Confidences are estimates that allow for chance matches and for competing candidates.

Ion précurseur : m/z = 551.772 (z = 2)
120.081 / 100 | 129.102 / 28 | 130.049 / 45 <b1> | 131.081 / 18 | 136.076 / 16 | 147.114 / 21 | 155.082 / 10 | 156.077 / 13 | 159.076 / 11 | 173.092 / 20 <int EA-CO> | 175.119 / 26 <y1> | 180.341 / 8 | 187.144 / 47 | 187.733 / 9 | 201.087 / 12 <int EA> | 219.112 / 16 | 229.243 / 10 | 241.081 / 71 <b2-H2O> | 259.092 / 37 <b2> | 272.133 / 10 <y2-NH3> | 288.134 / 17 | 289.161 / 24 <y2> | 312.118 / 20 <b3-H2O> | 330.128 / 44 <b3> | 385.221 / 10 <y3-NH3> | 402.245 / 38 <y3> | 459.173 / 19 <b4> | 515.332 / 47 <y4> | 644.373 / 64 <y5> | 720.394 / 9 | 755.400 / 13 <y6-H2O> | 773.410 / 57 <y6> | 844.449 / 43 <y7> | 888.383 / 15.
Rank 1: (ac)-SEAEEILNR, probability 99%
Mods: acetylation on the N-terminus
Molecular formula: C45H75N13O19
Calculated mass: 1101.5302 Da
Matched intensity: 63%
Bond coverage: 8 of 8
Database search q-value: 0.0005
Order not fixed by the main ion series: none

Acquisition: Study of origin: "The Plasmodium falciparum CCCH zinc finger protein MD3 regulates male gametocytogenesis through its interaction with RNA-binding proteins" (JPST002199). The study asks how the CCCH zinc finger protein MD3 controls male gametocyte development in Plasmodium falciparum. Proximity labelling (BioID) of MD3 in gametocytes, followed by mass spectrometry of the biotinylated proteins, was used to map its interaction network. Sample conditions: organism: Plasmodium falciparum. The digestion used trypsin. Fragmentation | HCD.